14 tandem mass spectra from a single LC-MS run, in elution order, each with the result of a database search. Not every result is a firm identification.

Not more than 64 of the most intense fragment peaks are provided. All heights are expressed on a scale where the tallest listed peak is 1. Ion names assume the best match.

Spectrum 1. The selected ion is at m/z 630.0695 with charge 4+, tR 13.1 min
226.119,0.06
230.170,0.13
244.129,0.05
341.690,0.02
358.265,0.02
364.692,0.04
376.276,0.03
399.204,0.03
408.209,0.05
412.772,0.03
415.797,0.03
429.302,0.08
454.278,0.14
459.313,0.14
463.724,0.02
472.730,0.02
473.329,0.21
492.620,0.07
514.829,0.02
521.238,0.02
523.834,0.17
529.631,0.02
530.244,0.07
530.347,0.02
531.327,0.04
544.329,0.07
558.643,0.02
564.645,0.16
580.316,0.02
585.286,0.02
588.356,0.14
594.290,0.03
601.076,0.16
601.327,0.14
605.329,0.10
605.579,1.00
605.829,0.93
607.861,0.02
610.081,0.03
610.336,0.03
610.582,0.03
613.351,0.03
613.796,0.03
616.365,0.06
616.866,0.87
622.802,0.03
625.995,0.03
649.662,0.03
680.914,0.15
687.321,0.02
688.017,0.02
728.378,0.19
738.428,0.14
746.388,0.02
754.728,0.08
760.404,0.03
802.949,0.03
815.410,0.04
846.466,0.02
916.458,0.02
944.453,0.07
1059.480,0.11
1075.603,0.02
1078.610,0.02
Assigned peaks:
m/z 376.276: y1 +K(tmt)
m/z 815.410: b6
m/z 944.453: b7 +E
m/z 358.265: y1-H2O
m/z 916.458: a7
m/z 230.170: intact tag
Candidates, best first:
#1 (tmt)-QAEAEGEGWEYASLFGWK(tmt) isolated at M+1, uncertain

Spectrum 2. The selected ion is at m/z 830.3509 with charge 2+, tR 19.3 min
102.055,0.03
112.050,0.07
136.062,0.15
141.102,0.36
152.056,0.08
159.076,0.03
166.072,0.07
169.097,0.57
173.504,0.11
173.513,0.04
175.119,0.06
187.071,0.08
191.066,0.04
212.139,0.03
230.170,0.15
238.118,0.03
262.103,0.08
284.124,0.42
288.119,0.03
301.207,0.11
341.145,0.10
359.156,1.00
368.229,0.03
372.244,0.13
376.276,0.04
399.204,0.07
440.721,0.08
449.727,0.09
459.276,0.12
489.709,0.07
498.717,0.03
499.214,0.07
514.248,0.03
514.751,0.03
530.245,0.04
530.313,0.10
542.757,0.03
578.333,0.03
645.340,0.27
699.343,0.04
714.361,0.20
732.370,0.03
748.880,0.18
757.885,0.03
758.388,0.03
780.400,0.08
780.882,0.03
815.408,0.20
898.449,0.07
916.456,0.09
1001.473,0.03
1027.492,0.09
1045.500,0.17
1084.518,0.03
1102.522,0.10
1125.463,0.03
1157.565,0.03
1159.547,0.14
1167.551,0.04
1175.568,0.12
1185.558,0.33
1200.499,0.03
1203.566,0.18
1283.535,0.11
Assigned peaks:
m/z 191.066: y2 +DG
m/z 262.103: y3 +A
m/z 359.156: y4 +P
m/z 301.207: b1 +(tmt)-A
m/z 372.244: b2 +A
m/z 459.276: b3 +S
m/z 530.313: b4 +A
m/z 645.340: b5 +D
m/z 732.370: b6 +S
m/z 1200.499: b10
m/z 341.145: y4-H2O
m/z 499.214: y6-H2O
m/z 714.361: b6-H2O
m/z 815.408: b7-H3PO4
m/z 916.456: b8-H3PO4
m/z 1045.500: b9-H3PO4
m/z 1125.463: b9-H2O
m/z 1102.522: b10-H3PO4
m/z 1203.566: b11-H3PO4
m/z 1283.535: b11-H2O
m/z 141.102: internal-PA-CO
m/z 159.076: internal-AS
m/z 169.097: internal-PA
m/z 187.071: internal-AD
m/z 284.124: internal-PAD
m/z 288.119: internal-TEG
m/z 102.055: imm E
m/z 230.170: intact tag
Candidates, best first:
#1 (tmt)-AASADST(ph)TEGTPADG, favoured
#2 (tmt)-AASADS(ph)TTEGTPADG, outside chance
#3 (tmt)-AASADSTT(ph)EGTPADG, outside chance
Same sequence; the site is what is uncertain.

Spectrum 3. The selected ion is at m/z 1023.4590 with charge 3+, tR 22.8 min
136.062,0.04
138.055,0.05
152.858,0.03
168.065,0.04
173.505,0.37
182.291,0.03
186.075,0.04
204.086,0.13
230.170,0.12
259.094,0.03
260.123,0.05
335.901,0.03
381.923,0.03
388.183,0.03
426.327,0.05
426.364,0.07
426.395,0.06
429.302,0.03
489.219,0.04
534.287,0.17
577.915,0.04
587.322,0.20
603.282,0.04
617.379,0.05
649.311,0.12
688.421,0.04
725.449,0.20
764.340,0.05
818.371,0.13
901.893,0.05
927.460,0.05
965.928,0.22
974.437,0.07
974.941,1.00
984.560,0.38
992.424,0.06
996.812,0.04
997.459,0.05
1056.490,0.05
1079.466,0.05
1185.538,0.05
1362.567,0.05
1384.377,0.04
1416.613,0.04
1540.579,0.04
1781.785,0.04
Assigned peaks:
m/z 260.123: y3 +PSG
m/z 617.379: y4 +K(tmt)
m/z 688.421: y5 +A
m/z 984.560: y8 +PAQ
m/z 603.282: b3 +(tmt)-EED
m/z 818.371: b5 +SQ
m/z 992.424: b7 +SS
m/z 1079.466: b8 +S
m/z 230.170: intact tag
Candidates, best first:
#1 (tmt)-EEDSQSSSEESDSEEEAPAQAK(tmt)PSG, probable

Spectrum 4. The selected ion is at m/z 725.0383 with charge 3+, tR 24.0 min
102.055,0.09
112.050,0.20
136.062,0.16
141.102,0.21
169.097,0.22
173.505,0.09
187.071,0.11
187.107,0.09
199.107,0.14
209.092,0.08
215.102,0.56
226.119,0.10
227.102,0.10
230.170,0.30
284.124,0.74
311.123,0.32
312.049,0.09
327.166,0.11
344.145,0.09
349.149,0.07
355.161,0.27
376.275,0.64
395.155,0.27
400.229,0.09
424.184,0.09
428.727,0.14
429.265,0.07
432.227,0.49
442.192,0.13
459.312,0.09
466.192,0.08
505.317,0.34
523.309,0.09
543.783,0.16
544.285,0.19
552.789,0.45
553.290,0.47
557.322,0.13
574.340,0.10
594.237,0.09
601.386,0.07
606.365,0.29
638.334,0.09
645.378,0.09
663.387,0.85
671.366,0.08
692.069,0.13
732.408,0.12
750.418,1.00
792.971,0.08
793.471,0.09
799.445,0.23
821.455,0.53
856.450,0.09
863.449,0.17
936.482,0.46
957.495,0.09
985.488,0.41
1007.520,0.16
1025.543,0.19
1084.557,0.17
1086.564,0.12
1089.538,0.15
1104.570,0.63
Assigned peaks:
m/z 376.275: y1 +K(tmt)
m/z 523.309: y2 +M(ox)
m/z 638.334: y3 +D
m/z 863.449: y5 +PQ
m/z 432.227: y5(2+)
m/z 1089.538: y7 +PE
m/z 429.265: b2 +(tmt)-AQ
m/z 557.322: b3 +Q
m/z 671.366: b4 +N
m/z 856.450: b6 +QG
m/z 985.488: b7 +E
m/z 1084.557: b8 +V
m/z 459.312: y2-CH4SO
m/z 574.340: y3-CH4SO
m/z 799.445: y5-CH4SO
m/z 400.229: y5-CH4SO(2+)
m/z 1025.543: y7-CH4SO
m/z 957.495: a7
m/z 102.055: imm E
m/z 230.170: intact tag
Candidates, best first:
#1 (tmt)-AQQNQGEVPEPQDM(ox)K(tmt), secure

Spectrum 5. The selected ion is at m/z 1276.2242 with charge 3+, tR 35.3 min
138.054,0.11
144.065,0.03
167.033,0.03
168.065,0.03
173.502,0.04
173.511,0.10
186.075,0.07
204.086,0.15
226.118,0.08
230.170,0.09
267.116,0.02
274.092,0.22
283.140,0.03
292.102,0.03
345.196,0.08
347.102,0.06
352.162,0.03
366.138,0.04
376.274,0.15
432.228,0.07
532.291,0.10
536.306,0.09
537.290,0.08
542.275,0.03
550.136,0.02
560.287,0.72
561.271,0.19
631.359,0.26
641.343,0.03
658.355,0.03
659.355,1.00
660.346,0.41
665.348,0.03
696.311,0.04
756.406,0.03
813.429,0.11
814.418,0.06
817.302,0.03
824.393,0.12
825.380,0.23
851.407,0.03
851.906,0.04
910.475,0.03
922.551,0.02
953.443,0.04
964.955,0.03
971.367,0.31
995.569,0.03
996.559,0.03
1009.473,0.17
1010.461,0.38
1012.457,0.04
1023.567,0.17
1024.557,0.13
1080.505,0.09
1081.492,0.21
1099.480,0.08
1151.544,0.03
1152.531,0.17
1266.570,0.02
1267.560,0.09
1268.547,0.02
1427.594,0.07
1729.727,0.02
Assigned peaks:
m/z 376.274: y1 +K(tmt)
m/z 536.306: y2 +C(cam)
m/z 665.348: y3 +Q(deam)
m/z 825.380: y4 +C(cam)
m/z 953.443: y5 +Q
m/z 1010.461: y6 +G
m/z 1081.492: y7 +A
m/z 1152.531: y8 +A
m/z 1267.560: y9 +D
m/z 1427.594: y10 +C(cam)
m/z 1729.727: y13 +SSQ
m/z 1099.480: y18(2+)
m/z 345.196: b1 +(tmt)-D
m/z 432.228: b2 +S
m/z 560.287: b3 +Q
m/z 659.355: b4 +V
m/z 756.406: b5 +P
m/z 813.429: b6 +G
m/z 910.475: b7 +P
m/z 1023.567: b8 +I
m/z 542.275: b3-H2O
m/z 641.343: b4-H2O
m/z 532.291: a3
m/z 631.359: a4
m/z 995.569: a8
m/z 226.118: internal-PQ
m/z 283.140: internal-PQG
m/z 347.102: internal-C(cam)DA
m/z 550.136: internal-C(cam)NC(cam)D
m/z 230.170: intact tag
Candidates, best first:
#1 (tmt)-DSQVPGPIGC(cam)NC(cam)DPQGSVSSQC(cam)DAAGQC(cam)Q(deam)C(cam)K(tmt), probable

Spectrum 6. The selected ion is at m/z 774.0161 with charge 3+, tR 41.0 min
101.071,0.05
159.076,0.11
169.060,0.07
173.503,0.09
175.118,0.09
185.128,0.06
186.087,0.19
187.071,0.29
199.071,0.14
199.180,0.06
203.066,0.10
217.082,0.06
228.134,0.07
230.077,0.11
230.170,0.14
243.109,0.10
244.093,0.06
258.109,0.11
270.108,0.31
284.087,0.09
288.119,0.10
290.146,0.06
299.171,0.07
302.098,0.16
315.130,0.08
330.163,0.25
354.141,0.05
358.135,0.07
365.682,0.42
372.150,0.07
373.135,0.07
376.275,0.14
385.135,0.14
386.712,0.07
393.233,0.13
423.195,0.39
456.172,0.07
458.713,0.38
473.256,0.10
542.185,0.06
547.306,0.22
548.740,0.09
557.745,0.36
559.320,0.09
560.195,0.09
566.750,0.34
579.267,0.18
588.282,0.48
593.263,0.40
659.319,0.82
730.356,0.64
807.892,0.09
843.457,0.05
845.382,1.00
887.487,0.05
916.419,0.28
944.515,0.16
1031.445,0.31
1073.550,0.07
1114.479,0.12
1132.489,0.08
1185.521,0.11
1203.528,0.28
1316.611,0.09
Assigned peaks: none
Candidates, best first: unknown

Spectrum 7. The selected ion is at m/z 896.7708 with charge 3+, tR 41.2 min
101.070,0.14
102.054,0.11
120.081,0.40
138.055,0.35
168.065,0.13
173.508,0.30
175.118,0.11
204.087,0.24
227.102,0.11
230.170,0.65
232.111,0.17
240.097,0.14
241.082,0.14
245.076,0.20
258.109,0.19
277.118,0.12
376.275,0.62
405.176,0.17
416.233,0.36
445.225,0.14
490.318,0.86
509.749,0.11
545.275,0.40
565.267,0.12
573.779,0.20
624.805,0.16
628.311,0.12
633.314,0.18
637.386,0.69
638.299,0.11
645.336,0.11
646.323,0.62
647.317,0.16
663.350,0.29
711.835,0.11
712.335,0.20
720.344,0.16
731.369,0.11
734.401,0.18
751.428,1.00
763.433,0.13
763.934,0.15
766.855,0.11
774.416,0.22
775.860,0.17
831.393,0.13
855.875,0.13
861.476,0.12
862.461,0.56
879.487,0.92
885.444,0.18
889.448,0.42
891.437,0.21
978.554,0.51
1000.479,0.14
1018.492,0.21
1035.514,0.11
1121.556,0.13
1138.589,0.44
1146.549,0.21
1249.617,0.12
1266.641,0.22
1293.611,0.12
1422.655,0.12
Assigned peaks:
m/z 376.275: y1 +K(tmt)
m/z 490.318: y2 +N
m/z 637.386: y3 +F
m/z 751.428: y4 +N
m/z 879.487: y5 +Q
m/z 978.554: y6 +V
m/z 1138.589: y7 +C(cam)
m/z 1266.641: y8 +Q
m/z 774.416: b5
m/z 889.448: b6 +D
m/z 445.225: b6(2+)
m/z 1018.492: b7 +E
m/z 509.749: b7(2+)
m/z 1146.549: b8 +Q
m/z 573.779: b8(2+)
m/z 1293.611: b9 +F
m/z 647.317: b9(2+)
m/z 1422.655: b10 +E
m/z 711.835: b10(2+)
m/z 775.860: b11(2+) +Q
m/z 855.875: b12(2+) +C(cam)
m/z 734.401: y4-NH3
m/z 862.461: y5-NH3
m/z 1121.556: y7-NH3
m/z 1249.617: y8-NH3
m/z 891.437: y12-H2O(2+)
m/z 1000.479: b7-H2O
m/z 565.267: b8-NH3(2+)
m/z 638.299: b9-H2O(2+)
m/z 766.855: b11-H2O(2+)
m/z 240.097: internal-EQ-H2O
m/z 245.076: internal-DE
m/z 258.109: internal-EQ
m/z 277.118: internal-FE
m/z 405.176: internal-EQF
m/z 101.070: imm Q
m/z 102.054: imm E
m/z 120.081: imm F
m/z 230.170: intact tag
Candidates, best first:
#1 ADETK(tmt)DEQFEQC(cam)VQNFNK(tmt), secure

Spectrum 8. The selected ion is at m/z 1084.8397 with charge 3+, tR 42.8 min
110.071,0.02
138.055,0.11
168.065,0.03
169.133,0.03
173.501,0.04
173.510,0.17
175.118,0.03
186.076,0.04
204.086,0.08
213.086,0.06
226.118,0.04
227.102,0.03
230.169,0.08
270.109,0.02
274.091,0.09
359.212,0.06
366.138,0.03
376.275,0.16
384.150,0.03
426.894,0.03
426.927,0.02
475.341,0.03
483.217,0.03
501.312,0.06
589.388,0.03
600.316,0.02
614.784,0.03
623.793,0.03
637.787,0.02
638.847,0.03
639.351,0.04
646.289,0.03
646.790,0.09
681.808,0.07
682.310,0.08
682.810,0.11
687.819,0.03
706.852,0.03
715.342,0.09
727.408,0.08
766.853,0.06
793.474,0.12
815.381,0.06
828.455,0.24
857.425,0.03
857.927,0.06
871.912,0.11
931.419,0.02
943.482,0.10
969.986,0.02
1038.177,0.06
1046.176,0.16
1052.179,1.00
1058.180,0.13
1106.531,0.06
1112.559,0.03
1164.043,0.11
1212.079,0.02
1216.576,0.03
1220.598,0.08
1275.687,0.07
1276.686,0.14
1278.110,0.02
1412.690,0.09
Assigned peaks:
m/z 175.118: y1 +R
m/z 501.312: y4 +VLN
m/z 727.408: y6 +PE
m/z 828.455: y7 +T
m/z 943.482: y8 +D
m/z 1216.576: y11 +SAD
m/z 1412.690: y13 +PV
m/z 706.852: y13(2+)
m/z 1112.559: y21(2+)
m/z 1220.598: y23(2+) +SE
m/z 1278.110: y24(2+) +D
m/z 359.212: b1 +(tmt)-E
m/z 1212.079: y23-NH3(2+)
m/z 600.316: b4-H3PO4
m/z 715.342: b5-H3PO4
m/z 931.419: b7-H3PO4
m/z 687.819: b11-H3PO4(2+)
m/z 766.853: b13-H3PO4(2+)
m/z 815.381: b14-H3PO4(2+)
m/z 969.986: b17-H3PO4(2+)
m/z 1106.531: b20-H3PO4(2+)
m/z 1164.043: b21-H3PO4(2+)
m/z 1052.179: p-H3PO4(3+)
m/z 227.102: internal-PE
m/z 230.169: intact tag
Candidates, best first:
#1 (tmt)-ETAS(ph)DSESRAESAPLPVSADDTPEVLNR, favoured
#2 (tmt)-ET(ph)ASDSESRAESAPLPVSADDTPEVLNR, outside chance
Same sequence; the site is what is uncertain.

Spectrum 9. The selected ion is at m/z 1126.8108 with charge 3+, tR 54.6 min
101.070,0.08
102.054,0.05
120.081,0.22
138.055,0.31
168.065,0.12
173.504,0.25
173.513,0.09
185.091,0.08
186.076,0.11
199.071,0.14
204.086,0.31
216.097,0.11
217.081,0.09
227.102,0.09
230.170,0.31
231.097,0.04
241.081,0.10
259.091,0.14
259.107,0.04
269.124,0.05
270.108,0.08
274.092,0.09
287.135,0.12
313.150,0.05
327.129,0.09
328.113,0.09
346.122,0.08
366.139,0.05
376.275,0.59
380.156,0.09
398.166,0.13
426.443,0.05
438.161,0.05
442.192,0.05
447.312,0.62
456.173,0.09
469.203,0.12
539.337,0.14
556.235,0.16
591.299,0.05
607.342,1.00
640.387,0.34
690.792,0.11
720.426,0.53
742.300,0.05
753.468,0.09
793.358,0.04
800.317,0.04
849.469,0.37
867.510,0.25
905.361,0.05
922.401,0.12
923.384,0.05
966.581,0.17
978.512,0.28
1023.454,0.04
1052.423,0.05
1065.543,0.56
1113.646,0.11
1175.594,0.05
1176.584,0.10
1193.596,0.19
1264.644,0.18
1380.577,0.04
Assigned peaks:
m/z 376.275: y1 +K(tmt)
m/z 591.299: b3 +(tmt)-DVM(ox)
m/z 793.358: b5 +SD
m/z 922.401: b6 +E
m/z 1023.454: b7 +T
m/z 1380.577: b10 +NNE
m/z 101.070: imm Q
m/z 102.054: imm E
m/z 120.081: imm F
m/z 230.170: intact tag
Candidates, best first:
#1 (tmt)-DVM(ox)SDETNNEET(ph)ES(ph)PSQEFVN(deam)ITK(tmt), outside chance
#2 (tmt)-DVM(ox)SDETNNEET(ph)ES(ph)PSQ(deam)EFVNITK(tmt), outside chance

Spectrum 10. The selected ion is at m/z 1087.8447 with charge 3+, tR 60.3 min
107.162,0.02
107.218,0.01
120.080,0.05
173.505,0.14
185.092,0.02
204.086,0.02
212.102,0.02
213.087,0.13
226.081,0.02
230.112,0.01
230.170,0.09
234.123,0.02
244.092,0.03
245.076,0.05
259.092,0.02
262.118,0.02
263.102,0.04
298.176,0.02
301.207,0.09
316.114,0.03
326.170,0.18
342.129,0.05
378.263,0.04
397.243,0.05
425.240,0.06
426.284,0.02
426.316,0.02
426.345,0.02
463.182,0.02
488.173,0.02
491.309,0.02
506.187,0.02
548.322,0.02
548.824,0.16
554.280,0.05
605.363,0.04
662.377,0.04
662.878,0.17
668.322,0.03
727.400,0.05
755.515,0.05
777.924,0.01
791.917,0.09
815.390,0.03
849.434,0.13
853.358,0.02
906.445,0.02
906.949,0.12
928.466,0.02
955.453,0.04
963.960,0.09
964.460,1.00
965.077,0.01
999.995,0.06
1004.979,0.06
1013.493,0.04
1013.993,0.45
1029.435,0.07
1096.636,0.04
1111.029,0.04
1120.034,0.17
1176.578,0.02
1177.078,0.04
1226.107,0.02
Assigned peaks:
m/z 301.207: b1 +(tmt)-A
m/z 755.515: b3 +PK(tmt)
m/z 378.263: b3(2+)
m/z 491.309: b5(2+) +PE
m/z 1096.636: b6 +D
m/z 548.824: b6(2+)
m/z 605.363: b7(2+) +I
m/z 662.878: b8(2+) +D
m/z 727.400: b9(2+) +E
m/z 791.917: b10(2+) +E
m/z 849.434: b11(2+) +D
m/z 906.949: b12(2+) +D
m/z 964.460: b13(2+) +D
m/z 1013.993: b14(2+) +V
m/z 1120.034: b16(2+) +PD
m/z 1176.578: b17(2+) +L
m/z 1226.107: b18(2+) +V
m/z 955.453: b13-H2O(2+)
m/z 1111.029: b16-H2O(2+)
m/z 185.092: internal-PD-CO
m/z 213.087: internal-PD
m/z 226.081: internal-EN-H2O
m/z 234.123: internal-NF-CO
m/z 244.092: internal-EN
m/z 245.076: internal-ED
m/z 259.092: internal-EE
m/z 262.118: internal-NF
m/z 263.102: internal-FD
m/z 316.114: internal-DEA
m/z 326.170: internal-PDL
m/z 342.129: internal-PED
m/z 425.240: internal-VPDL
m/z 463.182: internal-FDEA
m/z 506.187: internal-ENFD
m/z 554.280: internal-PDLVE
m/z 668.322: internal-PDLVEN
m/z 120.080: imm F
m/z 230.170: intact tag
m/z 1177.078: b17(2+)+i
Candidates, best first:
#1 (tmt)-APK(tmt)PEDIDEEDDDVPDLVENFDEAS, secure

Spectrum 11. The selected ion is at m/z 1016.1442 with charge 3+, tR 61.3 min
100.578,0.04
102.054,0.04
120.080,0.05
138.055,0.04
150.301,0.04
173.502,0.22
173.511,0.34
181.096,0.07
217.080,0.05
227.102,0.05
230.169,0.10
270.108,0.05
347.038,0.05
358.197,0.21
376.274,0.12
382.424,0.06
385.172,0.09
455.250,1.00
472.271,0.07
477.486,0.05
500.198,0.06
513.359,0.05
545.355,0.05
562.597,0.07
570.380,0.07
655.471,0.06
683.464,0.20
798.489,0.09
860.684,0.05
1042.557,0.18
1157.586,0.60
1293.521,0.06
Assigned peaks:
m/z 358.197: y3 +PLE
m/z 455.250: y4 +P
m/z 513.359: b3 +(tmt)-LGL
m/z 570.380: b4 +G
m/z 683.464: b5 +I
m/z 798.489: b6 +D
m/z 1042.557: b8 +ED
m/z 1157.586: b9 +D
m/z 655.471: a5
m/z 217.080: internal-DT
m/z 385.172: internal-DPTA
m/z 500.198: internal-PTADD
m/z 102.054: imm E
m/z 230.169: intact tag
Candidates, best first:
#1 (tmt)-LGLGIDEDDPTADDTSAAVTEEM(ox)PPLE, favoured
#2 (tmt)-LGLGIDEDDP(ox)TADDTSAAVTEEMPPLE, outside chance
Same sequence; the site is what is uncertain.

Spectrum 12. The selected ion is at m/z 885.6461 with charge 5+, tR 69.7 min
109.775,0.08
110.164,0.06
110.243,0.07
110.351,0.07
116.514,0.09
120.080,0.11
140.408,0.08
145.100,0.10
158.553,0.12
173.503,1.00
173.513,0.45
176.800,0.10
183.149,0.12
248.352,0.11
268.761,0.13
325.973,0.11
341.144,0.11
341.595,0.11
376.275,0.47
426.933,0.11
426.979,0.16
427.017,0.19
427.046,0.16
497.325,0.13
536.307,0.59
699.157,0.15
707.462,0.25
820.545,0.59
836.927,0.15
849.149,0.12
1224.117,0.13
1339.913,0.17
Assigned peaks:
m/z 376.275: y1 +K(tmt)
m/z 536.307: y2 +C(cam)
m/z 836.927: y13(2+)
m/z 497.325: b3 +(tmt)-APV
m/z 707.462: b5 +PL
m/z 820.545: b6 +L
m/z 341.144: internal-PQD
Candidates, best first:
#1 (tmt)-APVPLLPPLPPPPPEPESSEDPTS(ph)PPEPQDLSSSVC(cam)K(tmt) isolated at M+1, outside chance
#2 (tmt)-APVPLLPPLPPPPPEPESSEDPTSPPEPQDLSS(ph)SVC(cam)K(tmt) isolated at M+1, outside chance
#3 (tmt)-APVPLLPPLPPPPPEPESSEDPTSPPEPQDLSSS(ph)VC(cam)K(tmt) isolated at M+1, outside chance
#4 (tmt)-APVPLLPPLPPPPPEPESSEDPTSPPEPQDLS(ph)SSVC(cam)K(tmt) isolated at M+1, outside chance
Same sequence; the site is what is uncertain.

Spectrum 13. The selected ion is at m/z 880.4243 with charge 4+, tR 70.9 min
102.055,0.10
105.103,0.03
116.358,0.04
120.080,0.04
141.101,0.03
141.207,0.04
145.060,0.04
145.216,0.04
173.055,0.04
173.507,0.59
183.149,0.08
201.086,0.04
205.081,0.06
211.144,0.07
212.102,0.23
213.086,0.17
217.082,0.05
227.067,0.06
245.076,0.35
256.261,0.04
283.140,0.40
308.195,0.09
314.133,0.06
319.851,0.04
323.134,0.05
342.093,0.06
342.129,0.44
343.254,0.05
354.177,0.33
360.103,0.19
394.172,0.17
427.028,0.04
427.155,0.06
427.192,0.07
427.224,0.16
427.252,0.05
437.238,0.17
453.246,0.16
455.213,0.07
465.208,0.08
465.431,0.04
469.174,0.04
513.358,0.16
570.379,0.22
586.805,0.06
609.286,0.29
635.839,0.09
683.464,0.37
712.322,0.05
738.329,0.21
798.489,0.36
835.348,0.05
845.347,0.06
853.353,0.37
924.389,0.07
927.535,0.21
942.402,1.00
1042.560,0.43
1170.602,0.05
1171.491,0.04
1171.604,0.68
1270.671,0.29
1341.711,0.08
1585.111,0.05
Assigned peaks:
m/z 205.081: y2 +DA
m/z 845.347: y8
m/z 942.402: y9 +P
m/z 343.254: b1 +(tmt)-L
m/z 513.358: b3 +GL
m/z 570.379: b4 +G
m/z 683.464: b5 +I
m/z 798.489: b6 +D
m/z 927.535: b7 +E
m/z 1042.560: b8 +D
m/z 1171.604: b9 +E
m/z 1270.671: b10 +V
m/z 1341.711: b11 +A
m/z 924.389: y9-H2O
m/z 283.140: internal-PNA
m/z 308.195: internal-IPP
m/z 342.093: internal-DED-H2O
m/z 342.129: internal-PDE
m/z 354.177: internal-PNAA
m/z 360.103: internal-DED
m/z 437.238: internal-EIPP
m/z 453.246: internal-PNAAV
m/z 455.213: internal-PDEI
m/z 609.286: internal-PPLEGD
m/z 102.055: imm E
Candidates, best first:
#1 (tmt)-LGLGIDEDEVAAEEPNAAVPDEIPPLEGDEDA, probable

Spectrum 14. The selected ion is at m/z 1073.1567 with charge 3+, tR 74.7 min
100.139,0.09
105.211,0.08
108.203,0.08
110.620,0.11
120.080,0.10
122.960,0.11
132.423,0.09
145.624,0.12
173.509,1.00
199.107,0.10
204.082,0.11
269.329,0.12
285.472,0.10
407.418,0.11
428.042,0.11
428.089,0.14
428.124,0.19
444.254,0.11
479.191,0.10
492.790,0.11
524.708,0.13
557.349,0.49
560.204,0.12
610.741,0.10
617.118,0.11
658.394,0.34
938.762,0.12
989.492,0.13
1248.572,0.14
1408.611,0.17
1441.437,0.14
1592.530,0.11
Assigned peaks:
m/z 557.349: b3 +(tmt)-EVV
m/z 658.394: b4 +T
m/z 989.492: b7 +SED
m/z 1248.572: b10 +GSD
m/z 1408.611: b11 +C(cam)
m/z 120.080: imm F
Candidates, best first:
#1 (tmt)-EVVTSEDGSDC(cam)PEAM(ox)DLGTLSGIGTLDGF, uncertain
#2 (tmt)-EVVTSEDGSDC(cam)P(ox)EAMDLGTLSGIGTLDGF, outside chance
Same sequence; the site is what is uncertain.

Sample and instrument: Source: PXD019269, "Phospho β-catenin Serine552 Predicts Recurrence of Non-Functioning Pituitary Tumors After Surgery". The sample under study is from Homo sapiens. Phosphoproteomic comparison of non-functioning pituitary neuroendocrine tumours grouped as non-invasive/non-recurrent, invasive and recurrent, aiming to find phosphorylation markers of recurrence after surgery. Tumour lysates were pooled per subgroup, TMT 4-plex labelled, combined, fractionated into 12 fractions and each fraction run in duplicate. SDS lysis of frozen tumour tissue, pooling per subgroup, trypsin digestion, TMT 4-plex labelling, basic pH RP fractionation into 12 fractions, TiO2 phosphopeptide enrichment; nanoLC-MS/MS on Orbitrap Fusion/Velos, HCD, data-dependent. Sample details: material: pituitary tumour tissue; clinical group: non-functioning pituitary tumour; extract: TiO2 phosphopeptide enrichment; tmt channels: non-invasive/non-recurrent (126), invasive (127, 129), recurrent (130); fraction: bRPLC fraction 10. Digestion: trypsin. Ion dissociation was performed by HCD.